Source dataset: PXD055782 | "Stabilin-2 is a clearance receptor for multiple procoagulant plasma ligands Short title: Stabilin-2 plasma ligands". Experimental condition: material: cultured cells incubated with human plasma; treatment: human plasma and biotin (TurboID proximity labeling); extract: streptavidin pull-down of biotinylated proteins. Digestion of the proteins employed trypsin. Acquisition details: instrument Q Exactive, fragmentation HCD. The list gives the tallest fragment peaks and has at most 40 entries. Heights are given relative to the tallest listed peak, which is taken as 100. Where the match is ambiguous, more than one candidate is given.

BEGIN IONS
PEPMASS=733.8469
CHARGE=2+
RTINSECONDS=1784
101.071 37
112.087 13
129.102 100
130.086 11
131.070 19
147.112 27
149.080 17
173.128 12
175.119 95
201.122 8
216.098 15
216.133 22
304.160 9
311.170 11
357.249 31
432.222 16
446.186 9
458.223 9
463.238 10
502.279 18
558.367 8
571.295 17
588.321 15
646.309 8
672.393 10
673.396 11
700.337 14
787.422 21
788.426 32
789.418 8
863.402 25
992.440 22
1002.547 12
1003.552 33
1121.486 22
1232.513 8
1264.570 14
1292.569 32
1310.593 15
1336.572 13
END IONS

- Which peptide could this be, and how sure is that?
  LSQEEYERQER
Assignment confidence: confident, 99%

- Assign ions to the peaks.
  y1 = 175.12 | y2 = 304.16 | y3 = 432.22 | y4 = 588.32 | b2 = 201.12 | b4 = 458.22 | b10 = 1292.57 | y4-NH3 = 571.30 | y5-NH3 = 700.34 | y6-NH3 = 863.40 | y7-NH3 = 992.44 | y8-NH3 = 1121.49 | y10-NH3 = 1336.57 | b3-H2O = 311.17 | a2 = 173.13 | a10 = 1264.57 | Q immonium = 101.07 | R-NH3 immonium = 112.09

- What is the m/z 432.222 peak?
  The signal at m/z 432.222 is annotated y3: the last 3 residues (QER), charge 1+.

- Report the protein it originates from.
  Transport and Golgi organization protein 1 homolog (MIA3, Q5JRA6), residues 1538 to 1548.

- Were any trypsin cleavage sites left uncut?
  The sequence shows 1: after R8.